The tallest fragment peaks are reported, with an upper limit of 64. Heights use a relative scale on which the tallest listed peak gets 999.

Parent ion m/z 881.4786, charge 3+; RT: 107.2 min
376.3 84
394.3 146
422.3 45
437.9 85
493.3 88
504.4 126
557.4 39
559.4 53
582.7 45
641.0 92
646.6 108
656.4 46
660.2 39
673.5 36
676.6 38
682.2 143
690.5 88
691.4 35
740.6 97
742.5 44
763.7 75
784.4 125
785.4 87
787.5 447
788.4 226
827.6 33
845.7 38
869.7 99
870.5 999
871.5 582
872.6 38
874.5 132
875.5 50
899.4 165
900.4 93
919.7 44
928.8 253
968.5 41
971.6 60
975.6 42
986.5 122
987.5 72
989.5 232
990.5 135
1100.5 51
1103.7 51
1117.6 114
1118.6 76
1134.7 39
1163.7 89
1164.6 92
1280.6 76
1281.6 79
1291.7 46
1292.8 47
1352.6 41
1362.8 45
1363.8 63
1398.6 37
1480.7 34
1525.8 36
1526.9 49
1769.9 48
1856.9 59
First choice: (+229.16)-TLLNAQPPVGAAYQDSPGEQK(+229.16) (confidence 99%)
Modifications: a TMT 6/10/11-plex tag on the N-terminus and a TMT 6/10/11-plex tag on K21; Precursor mass error: +0.8 ppm; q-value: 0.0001; From protein: CDK5 regulatory subunit-associated protein 2 (CDK5RAP2, Q96SN8); Residues: 1005-1025; Organism: Homo sapiens; Stretches of unproven order: T1-L3, P7-V9, G10-A11, G18-E19
What each peak is: 376.3 [y1+]; 394.3 [y5++]; 437.9 [y6++]; 504.4 [y2+]; 557.4 [b3+]; 559.4 [y8++]; 641.0 [y9++]; 646.6 [b11++]; 676.6 [y10++]; 682.2 [b12++]; 690.5 [y4+]; 691.4 [y4+ M+1]; 740.6 [y12++]; 742.5 [b5+]; 763.7 [b13++]; 787.5 [y5+]; 788.4 [y5+ M+1]; 827.6 [b14++]; 870.5 [b6+]; 871.5 [b6+ M+1]; 874.5 [y6+]; 875.5 [y6+ M+1]; 919.7 [b16-H2O++]; 928.8 [b16++]; 971.6 [y7-H2O+]; 986.5 [y17++]; 989.5 [y7+]; 990.5 [y7+ M+1]; 1117.6 [y8+]; 1118.6 [y8+ M+1]; 1163.7 [b9+]; 1280.6 [y9+]; 1291.7 [b11+]; 1362.8 [b12+]; 1525.8 [b13+]

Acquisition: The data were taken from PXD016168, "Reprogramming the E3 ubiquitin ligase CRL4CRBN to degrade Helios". Origin (species): Homo sapiens. Conditions of this sample: run type: fraction series; strain: Jurkat; material: cells; health: T-cell acute lymphoblastic leukemia cell line; time: 4 hours; tmt channels: vehicle (DMSO) x3, ALV1 1 µM, ALV2 1 µM; fraction: 3. enzyme=trypsin. Instrument: Orbitrap Fusion Lumos, CID. Low-resolution MS/MS; allow 0.5 m/z on fragment masses.